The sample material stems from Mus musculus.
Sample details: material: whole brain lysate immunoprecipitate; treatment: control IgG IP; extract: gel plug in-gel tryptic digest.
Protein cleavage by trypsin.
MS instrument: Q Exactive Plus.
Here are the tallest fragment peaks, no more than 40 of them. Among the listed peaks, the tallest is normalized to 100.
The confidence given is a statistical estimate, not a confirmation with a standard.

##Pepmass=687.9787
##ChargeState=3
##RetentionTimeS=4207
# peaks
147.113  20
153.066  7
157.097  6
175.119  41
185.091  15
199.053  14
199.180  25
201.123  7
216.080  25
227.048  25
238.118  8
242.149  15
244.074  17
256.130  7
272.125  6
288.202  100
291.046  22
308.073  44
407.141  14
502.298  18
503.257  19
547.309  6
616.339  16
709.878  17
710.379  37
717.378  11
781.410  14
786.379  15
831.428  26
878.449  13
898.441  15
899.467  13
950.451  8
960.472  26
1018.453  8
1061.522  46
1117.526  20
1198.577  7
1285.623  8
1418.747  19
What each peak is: 1061.522 (y(9)), 308.073 (b(2)), 175.119 (y(1)), 831.428 (y(7)), 960.472 (y(8)), 503.257 (y(4)), 244.074 (b(2)-CH4SO), 616.339 (y(5)), 407.141 (b(3)), 1285.623 (y(11)), 1198.577 (y(10))
Best match: C(cam)M(ox)VEQLSHTENTLQAER [0.90]
Theoretical neutral mass: 2060.9255 Da
Intensity explained: 34%
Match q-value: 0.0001
Protein's organism: Mus musculus
Residues the ladder does not order: C1-M2, E4-L6, N11-T12, Q14-E16